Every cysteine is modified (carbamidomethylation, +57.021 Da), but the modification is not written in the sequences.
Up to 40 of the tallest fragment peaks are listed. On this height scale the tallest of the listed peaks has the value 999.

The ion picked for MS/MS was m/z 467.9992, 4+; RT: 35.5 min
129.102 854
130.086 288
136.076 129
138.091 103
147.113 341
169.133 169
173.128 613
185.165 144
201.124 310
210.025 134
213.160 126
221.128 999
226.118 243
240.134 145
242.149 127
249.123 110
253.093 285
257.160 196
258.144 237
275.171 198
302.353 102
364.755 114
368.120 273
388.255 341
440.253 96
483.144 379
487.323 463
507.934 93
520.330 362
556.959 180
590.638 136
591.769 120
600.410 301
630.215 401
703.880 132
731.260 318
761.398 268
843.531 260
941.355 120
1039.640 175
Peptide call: VTFDDHDPVDKIVLQK
Certainty: 99%
Theoretical neutral mass: 1867.9680 Da | Precursor mass error: -0.2 ppm | Matched intensity: 82% | Bonds covered: 12 of 15 | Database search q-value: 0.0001 | From protein: Heterogeneous nuclear ribonucleoproteins A2/B1 (HNRNPA2B1, P22626) | Peptide ends: one end was not made by the enzyme
Fragment assignments: int(TF-CO) 221.128 | y1-H2O 129.102 | a2 173.128 | y4 487.323 | int(DDHD) 483.144 | y9(2+) 520.330 | y1 147.113 | y3 388.255 | b2 201.124 | y5 600.410 | y1-NH3 130.086 | int(DH) 253.093 | int(DDH) 368.120 | y13(2+) 761.398 | y7 843.531 | y2-NH3 258.144 | y2 275.171 | y2-H2O 257.160 | y14(3+) 556.959 | y9 1039.640 | int(IV-CO) 185.165 | y15(3+) 590.638 | y12(2+) 703.880 | int(LQ) 242.149 | int(IV) 213.160 | y6(2+) 364.755 | int(TF) 249.123 | y2(2+) 138.091 | int(PVDK) 440.253 | y13(3+) 507.934

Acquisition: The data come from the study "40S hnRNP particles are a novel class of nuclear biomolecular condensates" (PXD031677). Sample species: Homo sapiens. The proteins had been digested by trypsin.